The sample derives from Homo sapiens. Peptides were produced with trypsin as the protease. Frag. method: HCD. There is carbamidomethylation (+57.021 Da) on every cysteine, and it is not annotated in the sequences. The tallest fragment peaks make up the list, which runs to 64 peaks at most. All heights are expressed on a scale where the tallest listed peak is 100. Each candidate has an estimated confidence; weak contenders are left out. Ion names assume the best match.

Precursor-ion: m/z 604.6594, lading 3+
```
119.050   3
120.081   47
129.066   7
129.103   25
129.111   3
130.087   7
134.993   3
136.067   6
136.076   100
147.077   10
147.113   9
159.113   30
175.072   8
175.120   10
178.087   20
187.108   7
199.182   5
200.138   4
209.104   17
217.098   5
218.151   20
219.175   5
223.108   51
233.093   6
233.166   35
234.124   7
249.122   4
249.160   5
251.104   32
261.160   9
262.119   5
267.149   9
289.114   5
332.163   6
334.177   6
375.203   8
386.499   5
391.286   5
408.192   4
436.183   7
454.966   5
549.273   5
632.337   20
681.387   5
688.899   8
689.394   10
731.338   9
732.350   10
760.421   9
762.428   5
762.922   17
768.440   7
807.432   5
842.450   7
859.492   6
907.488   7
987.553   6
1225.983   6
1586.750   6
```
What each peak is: 120.081 [imm. F], 129.103 [y1-H2O], 130.087 [y1-NH3], 136.076 [imm. Y], 147.077 [a2], 147.113 [y1], 175.072 [b2], 200.138 [y2-H2O], 218.151 [y2], 289.114 [b3], 375.203 [int(NFL)], 408.192 [a4], 436.183 [b4], 549.273 [b5], 632.337 [y6], 688.899 [y12²⁺], 689.394 [y12²⁺ 13C], 760.421 [y7], 762.428 [y13²⁺], 859.492 [y8], 987.553 [y9]
Best match: SSNFLYLQVKGEVEAK
P(correct): 99%
PTMs: none
Theoretical neutral mass: 1810.9465 Da
Bond coverage: 10 of 15
From protein: Protein HTATIP2 (HTATIP2, Q9BUP3)
Order taken from the database: Y6-L7, G11-E14